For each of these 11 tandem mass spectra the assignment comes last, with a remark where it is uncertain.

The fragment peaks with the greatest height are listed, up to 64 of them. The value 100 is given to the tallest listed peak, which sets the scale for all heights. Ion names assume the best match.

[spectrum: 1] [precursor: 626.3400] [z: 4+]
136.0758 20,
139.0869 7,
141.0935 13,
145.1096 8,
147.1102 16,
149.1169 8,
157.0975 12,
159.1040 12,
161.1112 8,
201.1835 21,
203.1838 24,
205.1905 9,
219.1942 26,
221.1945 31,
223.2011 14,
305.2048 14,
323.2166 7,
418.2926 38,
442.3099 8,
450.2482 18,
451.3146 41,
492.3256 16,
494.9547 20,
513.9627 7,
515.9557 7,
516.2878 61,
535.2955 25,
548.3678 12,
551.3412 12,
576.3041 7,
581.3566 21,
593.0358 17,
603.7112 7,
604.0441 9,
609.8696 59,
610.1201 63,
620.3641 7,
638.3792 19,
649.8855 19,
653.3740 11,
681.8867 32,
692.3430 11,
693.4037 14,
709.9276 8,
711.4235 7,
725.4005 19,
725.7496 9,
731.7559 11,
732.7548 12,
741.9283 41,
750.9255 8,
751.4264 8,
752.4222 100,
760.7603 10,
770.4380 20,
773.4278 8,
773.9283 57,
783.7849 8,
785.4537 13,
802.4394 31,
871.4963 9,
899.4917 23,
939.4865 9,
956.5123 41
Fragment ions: 136.0758 imm Y, 418.2926 b1+, 442.3099 y2++, 451.3146 y1+, 516.2878 y9+++, 535.2955 y10+++, 551.3412 y4++, 581.3566 b2+, 620.3641 b3-H2O+, 638.3792 b3+, 649.8855 y7-CH4SO++, 653.3740 y6++, 681.8867 y7++, 693.4037 y8-CH4SO++, 725.4005 y8++, 741.9283 y9-CH4SO++, 752.4222 b4+, 770.4380 y10-CH4SO++, 773.9283 y9++, 802.4394 y10++, 871.4963 a5+, 899.4917 b5+, 939.4865 b6-NH3+, 956.5123 b6+
Ranked matches: {"(itraq8)-LYGNFGPSGGM(ox)AM(ox)K(itraq8)K(itraq8)": "99%"}
Measured neutral mass: 2501.331 Da

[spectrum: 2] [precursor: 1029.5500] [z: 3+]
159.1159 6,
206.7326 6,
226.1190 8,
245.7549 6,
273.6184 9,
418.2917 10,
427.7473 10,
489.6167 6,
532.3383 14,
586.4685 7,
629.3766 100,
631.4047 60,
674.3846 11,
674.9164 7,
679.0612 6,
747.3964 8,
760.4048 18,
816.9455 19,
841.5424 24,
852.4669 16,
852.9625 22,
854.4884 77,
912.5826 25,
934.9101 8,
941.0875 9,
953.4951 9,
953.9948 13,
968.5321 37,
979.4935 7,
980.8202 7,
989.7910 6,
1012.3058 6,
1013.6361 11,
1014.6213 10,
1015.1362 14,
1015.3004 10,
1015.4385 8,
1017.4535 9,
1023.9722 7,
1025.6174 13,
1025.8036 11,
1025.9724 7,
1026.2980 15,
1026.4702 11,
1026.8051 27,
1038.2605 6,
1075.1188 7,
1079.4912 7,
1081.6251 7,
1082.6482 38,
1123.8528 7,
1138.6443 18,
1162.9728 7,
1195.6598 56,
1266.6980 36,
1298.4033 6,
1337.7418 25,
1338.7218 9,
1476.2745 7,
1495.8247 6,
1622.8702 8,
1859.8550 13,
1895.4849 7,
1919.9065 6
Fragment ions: 226.1190 PQ internal, 418.2917 b1+, 427.7473 y7++, 532.3383 b2+, 629.3766 y5+, 631.4047 b3+, 841.5424 b5+, 854.4884 y7+, 912.5826 b6+, 953.4951 y19++, 953.9948 y19++ isotope, 968.5321 y8+, 1013.6361 b7+, 1081.6251 y9+, 1082.6482 b8-H3PO4+, 1138.6443 y10+, 1195.6598 y11+, 1266.6980 y12+, 1337.7418 y13+, 1622.8702 y16+
Ranked matches: {"(itraq8)-LNVPLATS(ph)PGEGDLAAGGLNPQPPFLR picked at isotope +1": "85%"}
Measured neutral mass: 3085.628 Da (M+1 peak)

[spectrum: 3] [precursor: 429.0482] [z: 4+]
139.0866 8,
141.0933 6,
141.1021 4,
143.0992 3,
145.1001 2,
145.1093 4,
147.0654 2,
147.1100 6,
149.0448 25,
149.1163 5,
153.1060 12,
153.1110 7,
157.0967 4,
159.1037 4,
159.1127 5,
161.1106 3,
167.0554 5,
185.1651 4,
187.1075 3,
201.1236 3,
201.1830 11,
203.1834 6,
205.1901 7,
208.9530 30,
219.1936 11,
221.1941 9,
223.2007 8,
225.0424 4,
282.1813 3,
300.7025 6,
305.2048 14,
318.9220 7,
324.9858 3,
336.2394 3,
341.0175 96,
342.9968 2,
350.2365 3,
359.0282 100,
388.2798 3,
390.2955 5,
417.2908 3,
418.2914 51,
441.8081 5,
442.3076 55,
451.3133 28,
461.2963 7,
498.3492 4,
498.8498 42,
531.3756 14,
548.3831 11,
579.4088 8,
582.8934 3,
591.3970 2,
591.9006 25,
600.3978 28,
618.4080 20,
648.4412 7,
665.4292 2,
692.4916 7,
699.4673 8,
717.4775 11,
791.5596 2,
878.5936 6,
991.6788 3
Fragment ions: 305.2048 cleaved tag, 390.2955 a1+, 418.2914 b1+, 442.3076 y2++, 451.3133 y1+, 498.8498 y3++, 531.3756 b2+, 548.3831 y4++, 582.8934 y5-H2O++, 591.9006 y5++, 600.3978 b3-H2O+, 618.4080 b3+, 648.4412 y6++, 699.4673 b4-H2O+, 717.4775 b4+
Ranked matches: {"(itraq8)-ILSVIK(itraq8)K(itraq8)": "99%"}
Measured neutral mass: 1712.164 Da

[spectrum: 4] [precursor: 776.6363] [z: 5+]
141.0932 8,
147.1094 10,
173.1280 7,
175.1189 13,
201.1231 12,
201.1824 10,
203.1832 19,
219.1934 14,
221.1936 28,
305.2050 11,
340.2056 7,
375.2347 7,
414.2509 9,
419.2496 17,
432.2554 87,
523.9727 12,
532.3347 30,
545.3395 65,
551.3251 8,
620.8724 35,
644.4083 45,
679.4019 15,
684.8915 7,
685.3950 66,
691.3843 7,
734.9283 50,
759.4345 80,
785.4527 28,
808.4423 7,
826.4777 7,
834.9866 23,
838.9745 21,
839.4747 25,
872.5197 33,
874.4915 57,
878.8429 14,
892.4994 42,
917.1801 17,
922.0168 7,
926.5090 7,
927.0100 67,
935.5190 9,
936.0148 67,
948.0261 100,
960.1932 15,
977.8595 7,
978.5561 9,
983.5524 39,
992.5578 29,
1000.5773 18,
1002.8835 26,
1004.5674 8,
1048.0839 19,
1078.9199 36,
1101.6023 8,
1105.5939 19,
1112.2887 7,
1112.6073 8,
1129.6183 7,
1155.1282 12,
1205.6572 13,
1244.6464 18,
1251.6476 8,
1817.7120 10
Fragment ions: 173.1280 VT-CO internal, 175.1189 y1+, 201.1231 VT internal, 305.2050 cleaved tag, 375.2347 y3+, 414.2509 y4-H2O+, 419.2496 b1+, 432.2554 y4+, 532.3347 b2+, 545.3395 y5+, 620.8724 b5++, 644.4083 y6+, 679.4019 b3+, 685.3950 b6++, 691.3843 EK(itraq8)E internal, 734.9283 b7++, 759.4345 y7+, 785.4527 b8++, 808.4423 b4+, 826.4777 b9-NH3++, 834.9866 b9++, 838.9745 y12++, 839.4747 y12++ isotope, 872.5197 y8+, 874.4915 y13++, 878.8429 b15+++, 892.4994 b10++, 917.1801 b16+++, 927.0100 b11-H2O++, 936.0148 b11++, 948.0261 y14++, 960.1932 b17+++, 983.5524 y9-NH3+, 992.5578 b12++, 1000.5773 y9+, 1002.8835 b18+++, 1004.5674 y15++, 1048.0839 y16++, 1078.9199 b20+++, 1101.6023 b14++, 1105.5939 y17++, 1112.6073 y10-NH3+, 1129.6183 y10+, 1155.1282 y18++, 1205.6572 y19++, 1244.6464 y11+
Ranked matches: {"(itraq8)-NLFEK(itraq8)EVTVDSIFAK(itraq8)DEQIDVLGVTR picked at isotope +1": "99%"}
Measured neutral mass: 3878.145 Da (M+1 peak)

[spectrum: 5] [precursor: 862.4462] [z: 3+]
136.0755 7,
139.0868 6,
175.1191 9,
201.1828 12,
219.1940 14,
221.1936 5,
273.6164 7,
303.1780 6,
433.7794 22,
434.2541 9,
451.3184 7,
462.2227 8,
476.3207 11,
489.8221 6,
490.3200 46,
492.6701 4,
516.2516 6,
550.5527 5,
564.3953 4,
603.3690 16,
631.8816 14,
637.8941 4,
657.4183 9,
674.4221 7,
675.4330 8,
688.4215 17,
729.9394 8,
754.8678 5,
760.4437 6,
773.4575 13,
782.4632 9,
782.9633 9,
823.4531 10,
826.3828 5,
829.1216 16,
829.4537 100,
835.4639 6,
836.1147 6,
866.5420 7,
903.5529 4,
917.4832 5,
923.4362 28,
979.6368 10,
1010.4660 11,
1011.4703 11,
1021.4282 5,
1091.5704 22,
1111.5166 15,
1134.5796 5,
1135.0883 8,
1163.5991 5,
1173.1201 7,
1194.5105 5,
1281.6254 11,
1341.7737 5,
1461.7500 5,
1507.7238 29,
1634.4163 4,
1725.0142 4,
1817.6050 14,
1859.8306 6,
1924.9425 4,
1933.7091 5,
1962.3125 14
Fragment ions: none
Ranked matches: no reliable match
Measured neutral mass: 2584.317 Da

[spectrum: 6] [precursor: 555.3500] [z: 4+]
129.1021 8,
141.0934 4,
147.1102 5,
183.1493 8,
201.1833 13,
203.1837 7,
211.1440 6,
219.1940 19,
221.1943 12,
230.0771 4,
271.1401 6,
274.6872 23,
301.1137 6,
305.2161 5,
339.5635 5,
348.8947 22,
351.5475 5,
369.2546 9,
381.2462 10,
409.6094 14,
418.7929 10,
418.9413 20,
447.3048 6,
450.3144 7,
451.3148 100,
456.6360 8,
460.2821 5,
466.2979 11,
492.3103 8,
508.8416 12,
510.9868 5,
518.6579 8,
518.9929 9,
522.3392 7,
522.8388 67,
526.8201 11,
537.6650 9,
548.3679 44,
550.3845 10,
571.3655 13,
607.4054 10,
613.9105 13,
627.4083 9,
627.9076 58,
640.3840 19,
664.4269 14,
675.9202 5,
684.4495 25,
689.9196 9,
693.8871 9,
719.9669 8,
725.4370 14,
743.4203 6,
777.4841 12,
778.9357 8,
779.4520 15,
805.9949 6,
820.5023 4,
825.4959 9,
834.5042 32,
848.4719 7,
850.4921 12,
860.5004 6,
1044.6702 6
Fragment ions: 183.1493 IP-CO internal, 211.1440 IP internal, 230.0771 DGG internal, 301.1137 ADGG internal, 305.2161 cleaved tag, 348.8947 b4+++, 369.2546 b1++, 381.2462 b5+++, 418.9413 b6+++, 451.3148 y1+, 456.6360 b7+++, 466.2979 b3++, 518.6579 b9+++, 518.9929 b9+++ isotope, 522.8388 b4++, 537.6650 b10+++, 550.3845 y2+, 571.3655 b5++, 607.4054 y3+, 627.9076 b6++, 664.4269 y4+, 684.4495 b7++, 719.9669 b8++, 777.4841 b9++, 779.4520 y5+, 805.9949 b10++, 825.4959 b11-H2O++, 834.5042 b11++, 850.4921 y6+, 1044.6702 b4+
Ranked matches: {"(itraq8)-K(itraq8)HGIPIIADGGVK(itraq8) picked at isotope +1": "99%"}
Measured neutral mass: 2217.371 Da (M+1 peak)

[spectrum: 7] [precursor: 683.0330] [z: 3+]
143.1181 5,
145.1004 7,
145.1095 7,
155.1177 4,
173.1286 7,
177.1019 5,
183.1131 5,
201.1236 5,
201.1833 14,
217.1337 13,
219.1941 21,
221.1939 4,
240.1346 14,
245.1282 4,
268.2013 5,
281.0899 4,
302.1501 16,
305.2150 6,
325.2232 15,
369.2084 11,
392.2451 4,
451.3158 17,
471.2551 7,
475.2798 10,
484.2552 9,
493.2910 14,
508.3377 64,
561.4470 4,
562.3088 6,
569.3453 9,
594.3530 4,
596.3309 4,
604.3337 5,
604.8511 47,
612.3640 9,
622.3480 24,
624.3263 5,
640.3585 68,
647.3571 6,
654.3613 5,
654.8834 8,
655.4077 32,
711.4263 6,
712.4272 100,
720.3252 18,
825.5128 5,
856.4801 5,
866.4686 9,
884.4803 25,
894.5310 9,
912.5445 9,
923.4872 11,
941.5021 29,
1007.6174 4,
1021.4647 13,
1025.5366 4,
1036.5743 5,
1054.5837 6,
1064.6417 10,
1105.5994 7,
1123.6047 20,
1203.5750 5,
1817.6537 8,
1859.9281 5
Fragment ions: 217.1337 FP-CO internal, 245.1282 FP internal, 281.0899 IS(ph) internal, 302.1501 PFG internal, 305.2150 cleaved tag, 392.2451 b1+, 451.3158 y1+, 475.2798 b2-H2O+, 493.2910 b2+, 508.3377 y2+, 612.3640 a3+, 622.3480 b3-H2O+, 640.3585 b3+, 654.8834 y10-H3PO4++, 655.4077 y3+, 712.4272 y4+, 825.5128 y5+, 856.4801 a5+, 866.4686 b5-H2O+, 884.4803 b5+, 894.5310 y6-H3PO4+, 923.4872 b6-H2O+, 941.5021 b6+, 1007.6174 y7-H3PO4+, 1036.5743 b7-H2O+, 1054.5837 b7+, 1064.6417 y8-H3PO4+, 1105.5994 y7+, 1123.6047 b8-H3PO4+, 1203.5750 b8-H2O+
Ranked matches: {"(itraq8)-STFPFGIS(ph)LGFGK(itraq8) picked at isotope +1": "99%"}
Measured neutral mass: 2046.077 Da (M+1 peak)

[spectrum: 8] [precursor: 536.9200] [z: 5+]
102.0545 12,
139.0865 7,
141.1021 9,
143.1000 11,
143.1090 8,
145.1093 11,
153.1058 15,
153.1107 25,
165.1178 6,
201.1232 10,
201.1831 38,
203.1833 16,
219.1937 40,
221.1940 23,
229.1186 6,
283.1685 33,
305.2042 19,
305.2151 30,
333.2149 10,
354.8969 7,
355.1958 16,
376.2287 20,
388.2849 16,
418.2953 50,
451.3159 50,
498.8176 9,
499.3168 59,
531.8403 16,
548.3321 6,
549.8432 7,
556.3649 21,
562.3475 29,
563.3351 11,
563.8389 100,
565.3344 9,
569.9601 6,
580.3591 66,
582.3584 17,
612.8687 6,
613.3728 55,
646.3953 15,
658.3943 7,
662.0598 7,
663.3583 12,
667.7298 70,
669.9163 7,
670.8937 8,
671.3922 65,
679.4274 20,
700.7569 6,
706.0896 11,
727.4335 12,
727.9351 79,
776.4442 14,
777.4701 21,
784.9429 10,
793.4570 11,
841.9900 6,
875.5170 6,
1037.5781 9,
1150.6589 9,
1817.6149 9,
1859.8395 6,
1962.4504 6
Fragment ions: 102.0545 imm E, 201.1232 EV-CO internal, 229.1186 EV internal, 305.2151 cleaved tag, 418.2953 b1+, 451.3159 y1+, 499.3168 b3++, 548.3321 DK(itraq8) internal, 556.3649 y4++, 562.3475 y2-H2O+, 563.3351 y2-NH3+, 563.8389 b4++, 565.3344 b2+, 580.3591 y2+, 613.3728 b5++, 663.3583 DDK(itraq8) internal, 667.7298 b9+++, 669.9163 b6++, 671.3922 y6++, 679.4274 y3+, 700.7569 b10+++, 727.4335 b7++, 727.9351 y7++, 776.4442 LDDK(itraq8) internal, 777.4701 y8++, 784.9429 b8++, 841.9900 y9++
Ranked matches: {"(itraq8)-LM(ox)K(itraq8)EVLDDK(itraq8)VEK(itraq8) picked at isotope +1": "90%"}
Measured neutral mass: 2679.564 Da (M+1 peak)

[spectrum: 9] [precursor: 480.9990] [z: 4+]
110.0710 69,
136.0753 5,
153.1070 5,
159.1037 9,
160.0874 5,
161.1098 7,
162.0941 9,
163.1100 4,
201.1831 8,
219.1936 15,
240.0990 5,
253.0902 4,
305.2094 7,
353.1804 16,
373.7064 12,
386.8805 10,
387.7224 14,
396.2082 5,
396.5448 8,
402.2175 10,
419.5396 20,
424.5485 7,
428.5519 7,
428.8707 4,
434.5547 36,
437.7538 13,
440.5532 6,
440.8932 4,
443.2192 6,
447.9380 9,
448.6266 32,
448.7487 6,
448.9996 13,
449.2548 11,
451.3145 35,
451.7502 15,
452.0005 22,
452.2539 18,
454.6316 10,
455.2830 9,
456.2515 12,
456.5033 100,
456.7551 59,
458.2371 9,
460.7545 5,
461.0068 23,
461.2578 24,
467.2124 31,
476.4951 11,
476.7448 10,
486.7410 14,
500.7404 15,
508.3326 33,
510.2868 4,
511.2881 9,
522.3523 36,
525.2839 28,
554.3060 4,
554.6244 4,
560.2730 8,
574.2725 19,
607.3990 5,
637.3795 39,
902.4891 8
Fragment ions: 110.0710 imm H, 253.0902 HD internal, 305.2094 cleaved tag, 373.7064 b4-H3PO4++, 387.7224 y4++, 402.2175 b5-H3PO4++, 428.8707 b8+++, 451.3145 y1+, 451.7502 b6-H3PO4++, 452.2539 y5-H2O++, 456.5033 prec-H3PO4++++, 456.7551 prec-H3PO4++++ isotope, 461.2578 y5++, 467.2124 b9+++, 476.4951 prec-H2O++++, 476.7448 prec-NH3++++, 500.7404 b6++, 522.3523 y2+, 525.2839 b7-H3PO4++, 574.2725 b7++, 637.3795 y3+, 902.4891 b6-H3PO4+
Ranked matches: {"(itraq8)-RESS(ph)GVFHDAK(itraq8)": "50%", "(itraq8)-RES(ph)SGVFHDAK(itraq8)": "45%"}
These differ only in where the modification sits.
Measured neutral mass: 1919.967 Da

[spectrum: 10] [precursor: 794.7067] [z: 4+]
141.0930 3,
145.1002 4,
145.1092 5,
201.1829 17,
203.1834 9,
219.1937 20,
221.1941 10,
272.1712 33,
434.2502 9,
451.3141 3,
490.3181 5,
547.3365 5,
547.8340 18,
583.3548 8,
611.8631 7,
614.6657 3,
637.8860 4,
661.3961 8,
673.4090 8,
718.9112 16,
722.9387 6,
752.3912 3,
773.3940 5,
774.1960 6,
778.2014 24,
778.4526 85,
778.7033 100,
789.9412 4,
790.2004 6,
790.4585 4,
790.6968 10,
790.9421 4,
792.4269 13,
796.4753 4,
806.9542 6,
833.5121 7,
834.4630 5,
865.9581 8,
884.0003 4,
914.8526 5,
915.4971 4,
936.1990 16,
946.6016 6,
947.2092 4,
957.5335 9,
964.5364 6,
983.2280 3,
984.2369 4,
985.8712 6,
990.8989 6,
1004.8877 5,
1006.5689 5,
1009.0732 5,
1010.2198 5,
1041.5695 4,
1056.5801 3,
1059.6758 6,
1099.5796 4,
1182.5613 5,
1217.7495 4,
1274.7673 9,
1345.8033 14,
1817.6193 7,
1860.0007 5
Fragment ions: 272.1712 y2+, 434.2502 b1+, 490.3181 b3++, 547.3365 b2+, 547.8340 b4++, 583.3548 b5++, 611.8631 b6++, 637.8860 y9++, 661.3961 b7++, 673.4090 y10++, 718.9112 b8++, 722.9387 y11++, 778.4526 prec-CH4SO++++, 778.7033 prec-CH4SO++++ isotope, 789.9412 prec-H2O++++, 790.2004 prec-NH3++++, 790.4585 prec-NH3++++ isotope, 790.6968 prec-NH3++++ 2nd isotope, 790.9421 prec-NH3++++ 3rd isotope, 792.4269 b9++, 796.4753 y12++, 833.5121 y4+, 865.9581 b10++, 915.4971 b11++, 946.6016 y5+, 1059.6758 y6+, 1217.7495 y8+, 1274.7673 y9+, 1345.8033 y10+
Ranked matches: {"(itraq8)-EIK(itraq8)DAGVDM(ox)FVAGSAILK(itraq8)EPR picked at isotope +1": "99%"}
Measured neutral mass: 3174.798 Da (M+1 peak)

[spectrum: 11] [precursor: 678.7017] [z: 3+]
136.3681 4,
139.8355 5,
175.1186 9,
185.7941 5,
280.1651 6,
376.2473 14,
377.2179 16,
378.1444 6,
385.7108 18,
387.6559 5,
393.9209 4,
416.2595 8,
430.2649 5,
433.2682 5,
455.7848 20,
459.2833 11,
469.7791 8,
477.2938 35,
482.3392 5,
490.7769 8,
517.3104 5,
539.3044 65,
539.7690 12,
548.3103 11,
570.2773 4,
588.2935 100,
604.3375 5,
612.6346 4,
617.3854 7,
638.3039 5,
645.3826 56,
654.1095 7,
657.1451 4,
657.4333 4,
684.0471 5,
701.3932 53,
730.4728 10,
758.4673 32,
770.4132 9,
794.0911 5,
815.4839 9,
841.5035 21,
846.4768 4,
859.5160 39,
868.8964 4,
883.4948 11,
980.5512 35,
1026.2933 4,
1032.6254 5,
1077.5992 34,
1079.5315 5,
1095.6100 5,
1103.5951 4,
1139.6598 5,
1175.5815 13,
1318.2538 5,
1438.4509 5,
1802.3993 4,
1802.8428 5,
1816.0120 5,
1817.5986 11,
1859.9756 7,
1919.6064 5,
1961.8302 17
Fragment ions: 175.1186 y1+, 376.2473 b1+, 378.1444 PLS(ph) internal, 385.7108 y8-H3PO4++, 416.2595 y4+, 459.2833 b2-H2O+, 477.2938 b2+, 490.7769 y10-H3PO4++, 517.3104 y5+, 539.3044 y11-H3PO4++, 539.7690 y10++, 588.2935 y11++, 604.3375 y6+, 617.3854 a4+, 645.3826 b4+, 701.3932 y7+, 730.4728 a5+, 758.4673 b5+, 770.4132 y8-H3PO4+, 841.5035 b6-H2O+, 859.5160 b6+, 883.4948 y9-H3PO4+, 980.5512 y10-H3PO4+, 1077.5992 y11-H3PO4+, 1175.5815 y11+, 1859.9756 b16+
Ranked matches: {"(itraq8)-ATPALTPPLS(ph)PSTAAVR": "99%"}
Measured neutral mass: 2033.083 Da

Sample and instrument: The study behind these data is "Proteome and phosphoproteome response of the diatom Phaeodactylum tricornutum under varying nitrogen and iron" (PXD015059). The origin of the sample is Phaeodactylum tricornutum. The measurements were made on LTQ Orbitrap Velos.